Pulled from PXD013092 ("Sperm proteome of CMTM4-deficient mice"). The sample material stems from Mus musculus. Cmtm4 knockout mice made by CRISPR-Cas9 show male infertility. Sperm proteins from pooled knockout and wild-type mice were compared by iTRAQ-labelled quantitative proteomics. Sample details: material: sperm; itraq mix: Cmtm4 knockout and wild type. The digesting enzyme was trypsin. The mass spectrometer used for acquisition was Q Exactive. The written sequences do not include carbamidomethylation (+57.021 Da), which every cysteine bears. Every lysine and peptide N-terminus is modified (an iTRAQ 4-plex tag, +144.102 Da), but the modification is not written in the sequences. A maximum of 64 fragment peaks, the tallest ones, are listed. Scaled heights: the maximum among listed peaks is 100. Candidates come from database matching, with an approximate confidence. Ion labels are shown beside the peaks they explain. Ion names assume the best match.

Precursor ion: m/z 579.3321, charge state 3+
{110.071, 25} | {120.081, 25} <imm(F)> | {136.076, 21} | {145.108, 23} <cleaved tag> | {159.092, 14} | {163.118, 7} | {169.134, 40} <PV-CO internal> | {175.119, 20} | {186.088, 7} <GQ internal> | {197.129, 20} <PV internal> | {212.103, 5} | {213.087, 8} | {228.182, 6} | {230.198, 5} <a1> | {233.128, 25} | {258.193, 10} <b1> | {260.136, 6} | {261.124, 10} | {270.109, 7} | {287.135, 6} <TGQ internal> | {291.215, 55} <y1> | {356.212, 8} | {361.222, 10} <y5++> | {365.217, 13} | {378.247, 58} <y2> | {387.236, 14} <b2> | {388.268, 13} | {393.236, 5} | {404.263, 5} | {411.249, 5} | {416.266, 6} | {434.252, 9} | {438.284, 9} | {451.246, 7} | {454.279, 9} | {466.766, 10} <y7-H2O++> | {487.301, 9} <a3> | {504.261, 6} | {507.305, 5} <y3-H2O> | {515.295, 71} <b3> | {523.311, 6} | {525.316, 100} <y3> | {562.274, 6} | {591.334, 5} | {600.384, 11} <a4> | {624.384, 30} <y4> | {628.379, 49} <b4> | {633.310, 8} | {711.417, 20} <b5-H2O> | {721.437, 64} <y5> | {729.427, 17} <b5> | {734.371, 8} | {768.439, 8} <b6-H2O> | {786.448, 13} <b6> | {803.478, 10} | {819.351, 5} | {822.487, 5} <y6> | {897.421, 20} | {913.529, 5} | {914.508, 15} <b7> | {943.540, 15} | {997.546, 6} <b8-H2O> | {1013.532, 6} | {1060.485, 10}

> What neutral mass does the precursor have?
1734.974 Da = 3 × (m/z − 1.00728).

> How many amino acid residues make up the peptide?
13 amino acid residues.

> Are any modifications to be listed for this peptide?
No, none to report.

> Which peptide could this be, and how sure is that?
LEQLTGQTPVFSK [confident]

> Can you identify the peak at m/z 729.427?
m/z 729.427 represents b5, namely the first 5 residues (LEQLT), charge 1+.

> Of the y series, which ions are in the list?
y1, y2, y3, y4, y5 and y6.